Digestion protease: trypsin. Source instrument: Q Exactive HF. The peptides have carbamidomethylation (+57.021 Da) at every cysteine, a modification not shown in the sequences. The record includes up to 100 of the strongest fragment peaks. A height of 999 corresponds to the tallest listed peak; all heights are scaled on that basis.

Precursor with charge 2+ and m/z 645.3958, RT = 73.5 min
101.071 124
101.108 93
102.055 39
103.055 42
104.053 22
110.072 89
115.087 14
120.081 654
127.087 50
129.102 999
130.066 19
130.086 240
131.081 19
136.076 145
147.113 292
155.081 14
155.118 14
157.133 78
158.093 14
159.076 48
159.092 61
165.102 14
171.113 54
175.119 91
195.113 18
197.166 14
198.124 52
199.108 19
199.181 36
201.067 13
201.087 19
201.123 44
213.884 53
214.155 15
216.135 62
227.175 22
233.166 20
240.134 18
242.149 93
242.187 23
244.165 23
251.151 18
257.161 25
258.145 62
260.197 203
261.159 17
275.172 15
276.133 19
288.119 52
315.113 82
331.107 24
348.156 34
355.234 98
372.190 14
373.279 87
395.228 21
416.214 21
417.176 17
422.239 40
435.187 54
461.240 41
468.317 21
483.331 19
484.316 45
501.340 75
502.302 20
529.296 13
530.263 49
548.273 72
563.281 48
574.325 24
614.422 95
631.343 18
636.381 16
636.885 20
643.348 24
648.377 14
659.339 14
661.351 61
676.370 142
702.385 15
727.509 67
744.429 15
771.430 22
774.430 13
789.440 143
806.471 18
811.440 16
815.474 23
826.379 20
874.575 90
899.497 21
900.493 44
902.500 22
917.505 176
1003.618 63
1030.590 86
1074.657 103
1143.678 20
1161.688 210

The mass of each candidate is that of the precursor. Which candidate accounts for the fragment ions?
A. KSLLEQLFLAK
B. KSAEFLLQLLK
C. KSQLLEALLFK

B
Count the b and y ions that match: 5 for A, 19 for B and 5 for C.

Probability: 99%
Labelled peaks:
ion	m/z
y1	147.113
y2	260.197
y3	373.279
y4	501.340
y5	614.422
y6	727.509
y7	874.575
y8	1003.618
y9	1074.657
y10	1161.688
b2	216.135
b4	416.214
b5	563.281
b6	676.370
b7	789.440
b7++	395.228
b8	917.505
b9	1030.590
b10	1143.678
y1-H2O	129.102
y1-NH3	130.086
y2-H2O	242.187
y4-H2O	483.331
y4-NH3	484.316
b2-H2O	198.124
b2-NH3	199.108
b6-NH3	659.339
b8-H2O	899.497
b8-NH3	900.493
a1	101.108
p-H2O++	636.381
p-NH3++	636.885
internal-SA-CO	131.081
internal-SA	159.076
internal-LL-CO	199.181
internal-AE	201.087
internal-LQ-CO	214.155
internal-LL	227.175
internal-FL-CO	233.166
internal-LQ	242.149
internal-FL	261.159
internal-SAE	288.119
internal-AEF	348.156
internal-LLQ	355.234
internal-SAEF	435.187
internal-AEFL	461.240
internal-LLQL	468.317
internal-FLLQ	502.302
Imm-Q	101.071
Imm-E	102.055
Imm-F	120.081